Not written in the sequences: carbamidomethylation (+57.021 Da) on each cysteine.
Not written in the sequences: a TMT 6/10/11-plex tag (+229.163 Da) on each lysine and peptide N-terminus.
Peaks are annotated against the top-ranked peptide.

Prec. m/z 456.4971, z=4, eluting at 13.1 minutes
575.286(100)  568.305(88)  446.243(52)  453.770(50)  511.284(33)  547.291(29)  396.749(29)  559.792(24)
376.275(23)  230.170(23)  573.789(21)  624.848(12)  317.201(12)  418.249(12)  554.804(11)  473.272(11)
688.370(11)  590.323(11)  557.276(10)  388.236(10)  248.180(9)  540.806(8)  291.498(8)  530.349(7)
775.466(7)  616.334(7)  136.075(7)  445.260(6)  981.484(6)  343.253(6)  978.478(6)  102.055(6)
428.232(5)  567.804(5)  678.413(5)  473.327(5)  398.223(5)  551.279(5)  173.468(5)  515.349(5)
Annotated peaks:
102.06 → imm E
136.08 → imm Y
230.17 → cleaved tag
317.20 → b1
376.28 → y1
388.24 → y4-NH3²⁺
396.75 → y4²⁺
418.25 → a2
428.23 → b2-H2O
445.26 → y5-NH3²⁺
446.24 → b2
453.77 → y5²⁺
511.28 → y6²⁺
515.35 → y2-NH3
547.29 → a3
557.28 → b3-H2O
559.79 → y7-NH3²⁺
568.31 → y7²⁺
575.29 → b3
616.33 → y8-NH3²⁺
624.85 → y8²⁺
678.41 → y3-NH3
688.37 → b4
775.47 → y4-NH3
Interpretation: SEELNDNPYRK
Conf.: near certain
Formula: C73[13C]8H129N19[15N]2O26; Theoretical neutral mass: 1821.9627 Da; Precursor mass error: -1.8 ppm; Share of listed intensity explained: 81%; Backbone bonds with an ion: 8 of 10; Protein match: Acireductone dioxygenase (ADI1, G0S532); Neutral mass: 1821.959 Da; Residues the ladder does not order: P8-R10

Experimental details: The sample was sourced from Thermochaetoides thermophila. Sample details: strain: CGMCC 3.17990; material: mycelium; medium: CCM medium; time: 3 days growth; temperature: 30, 50 and 55 °C mixed in one TMT set; fraction: 10. Digestion of the proteins employed trypsin. Instrument: Q Exactive Plus; fragmentation: HCD.